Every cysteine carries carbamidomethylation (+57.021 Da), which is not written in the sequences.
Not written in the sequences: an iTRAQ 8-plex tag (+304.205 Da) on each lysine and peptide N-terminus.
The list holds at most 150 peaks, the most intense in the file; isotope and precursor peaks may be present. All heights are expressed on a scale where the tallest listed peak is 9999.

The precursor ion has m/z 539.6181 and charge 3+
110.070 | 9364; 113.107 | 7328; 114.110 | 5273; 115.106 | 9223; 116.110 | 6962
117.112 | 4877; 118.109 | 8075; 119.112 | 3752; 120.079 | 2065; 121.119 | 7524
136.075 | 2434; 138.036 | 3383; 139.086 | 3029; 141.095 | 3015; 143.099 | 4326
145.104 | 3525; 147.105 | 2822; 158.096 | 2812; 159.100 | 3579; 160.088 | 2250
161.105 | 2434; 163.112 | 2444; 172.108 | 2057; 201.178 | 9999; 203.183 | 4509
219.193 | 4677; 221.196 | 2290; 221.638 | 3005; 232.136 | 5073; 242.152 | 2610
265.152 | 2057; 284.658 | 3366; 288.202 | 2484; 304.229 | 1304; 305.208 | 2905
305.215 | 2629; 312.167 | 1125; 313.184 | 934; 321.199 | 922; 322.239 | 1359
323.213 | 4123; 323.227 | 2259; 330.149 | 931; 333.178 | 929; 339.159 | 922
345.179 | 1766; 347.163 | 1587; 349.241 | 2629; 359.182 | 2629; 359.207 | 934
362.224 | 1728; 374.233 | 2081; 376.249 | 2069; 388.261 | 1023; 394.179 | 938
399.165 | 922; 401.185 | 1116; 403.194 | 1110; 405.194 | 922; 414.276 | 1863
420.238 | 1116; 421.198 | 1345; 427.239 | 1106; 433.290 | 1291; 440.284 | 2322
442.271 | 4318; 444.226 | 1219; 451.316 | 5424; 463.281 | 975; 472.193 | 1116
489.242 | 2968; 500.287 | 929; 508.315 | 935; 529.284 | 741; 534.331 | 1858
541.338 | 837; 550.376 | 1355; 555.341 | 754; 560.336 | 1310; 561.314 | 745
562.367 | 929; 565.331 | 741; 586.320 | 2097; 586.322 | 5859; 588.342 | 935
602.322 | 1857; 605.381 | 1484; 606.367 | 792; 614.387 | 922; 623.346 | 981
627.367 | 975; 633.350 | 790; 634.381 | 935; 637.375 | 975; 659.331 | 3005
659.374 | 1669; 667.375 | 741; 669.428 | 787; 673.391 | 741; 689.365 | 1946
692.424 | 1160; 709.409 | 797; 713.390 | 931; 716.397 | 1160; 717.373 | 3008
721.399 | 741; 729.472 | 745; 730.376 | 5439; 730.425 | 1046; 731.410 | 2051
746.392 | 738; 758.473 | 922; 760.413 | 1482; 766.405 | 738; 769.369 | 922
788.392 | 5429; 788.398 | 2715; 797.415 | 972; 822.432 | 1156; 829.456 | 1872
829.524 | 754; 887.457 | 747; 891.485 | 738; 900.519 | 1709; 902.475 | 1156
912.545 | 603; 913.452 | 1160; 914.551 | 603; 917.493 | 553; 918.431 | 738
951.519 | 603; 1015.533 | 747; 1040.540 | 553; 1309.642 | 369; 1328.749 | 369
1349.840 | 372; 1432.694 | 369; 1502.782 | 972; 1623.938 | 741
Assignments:
* 232.136 = y2 +GR
* 347.163 = y3 +D
* 489.242 = y5 +AA
* 602.322 = y6 +L
* 659.331 = y7 +G
* 730.376 = y8 +A
* 829.456 = y9 +V
* 442.271 = b1 +H
* 221.638 = b1 2+
* 265.152 = b2 2+ +S
* 586.322 = b3 +G
* 717.373 = b4 +M
* 359.182 = b4 2+
* 788.398 = b5 +A
* 887.457 = b6 +V
* 1015.533 = b8 +AG
* 401.185 = y4-NH3
* 284.658 = b3-H2O 2+
* 414.276 = a1
* 689.365 = a4
* 313.184 = internal-AGLA
* 110.070 = Imm-H
* 113.107 = reporter ion
* 114.110 = reporter ion
* 115.106 = reporter ion
* 116.110 = reporter ion
* 117.112 = reporter ion
* 118.109 = reporter ion
* 119.112 = reporter ion
* 121.119 = reporter ion
First choice: HSGMAVAGLAADGR
Match confidence: firm
Lower-ranked matches: none close
Modifications: only the fixed ones; Theoretical neutral mass: 1615.8407 Da; Mass error: -5.1 ppm; Share of listed intensity explained: 40%; Precursor neutral mass: 1615.832 Da

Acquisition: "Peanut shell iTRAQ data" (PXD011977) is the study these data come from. Organism(s): Arachis hypogaea. Recorded for this sample: run type: fraction series; material: shell; extract: high-pH reversed-phase peptide fraction; itraq channels: mixed treatment conditions. Protease for the digest: trypsin. Tandem mass spectra were obtained on TripleTOF 5600.